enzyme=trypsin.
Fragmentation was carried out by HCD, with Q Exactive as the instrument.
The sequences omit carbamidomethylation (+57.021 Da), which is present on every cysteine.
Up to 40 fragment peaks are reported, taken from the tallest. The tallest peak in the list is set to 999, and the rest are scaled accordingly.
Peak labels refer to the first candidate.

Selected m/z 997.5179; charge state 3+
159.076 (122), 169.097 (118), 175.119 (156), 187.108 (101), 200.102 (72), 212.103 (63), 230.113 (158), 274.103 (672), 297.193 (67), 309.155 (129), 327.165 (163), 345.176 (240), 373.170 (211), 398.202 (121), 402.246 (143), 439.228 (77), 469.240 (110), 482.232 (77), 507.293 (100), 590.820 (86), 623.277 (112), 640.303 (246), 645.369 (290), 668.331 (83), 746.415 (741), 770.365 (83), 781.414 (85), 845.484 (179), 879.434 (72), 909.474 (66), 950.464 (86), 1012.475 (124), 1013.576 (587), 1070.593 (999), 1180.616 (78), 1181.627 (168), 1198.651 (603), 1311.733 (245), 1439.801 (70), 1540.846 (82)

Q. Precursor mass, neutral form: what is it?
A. 2989.532 Da, obtained as 3 × (m/z − 1.00728).

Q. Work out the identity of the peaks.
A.
* 1070.593 = y11
* 746.415 = y7
* 274.103 = b3
* 1198.651 = y12
* 1013.576 = y10
* 645.369 = y6
* 1311.733 = y13
* 345.176 = a4
* 373.170 = b4
* 845.484 = y8
* 1181.627 = y12-NH3
* 327.165 = int(PTQ)
* 230.113 = int(TQ)
* 175.119 = y1
* 402.246 = y3
* 309.155 = int(PTQ-H2O)
* 1012.475 = b11
* 159.076 = b2
* 398.202 = int(PTQA)
* 169.097 = int(PA)
* 469.240 = int(PTQAA)
* 187.108 = int(SV)
* 507.293 = y10(2+)
* 590.820 = y12-H2O(2+)
* 770.365 = b8
* 1540.846 = y15
* 439.228 = int(PAAAQ)
* 200.102 = int(QA)
* 1439.801 = y14
* 212.103 = int(NP)

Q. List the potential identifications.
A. SADVPTQAAGNPAAAQTQIQGPAVTGSVNIR
Conf.: secure, 99%
Could also be: nothing close

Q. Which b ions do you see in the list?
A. b2, b3, b4, b8 and b11.

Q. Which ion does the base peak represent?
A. m/z 1070.593 is identified as y11, representing the last 11 residues (GPAVTGSVNIR), charge 1+.

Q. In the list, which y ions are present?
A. y1, y3, y6, y7, y8, y10, y11, y12, y13, y14 and y15.

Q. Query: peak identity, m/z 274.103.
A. Peak m/z 274.103 -> b3: the first 3 residues (SAD), charge 1+.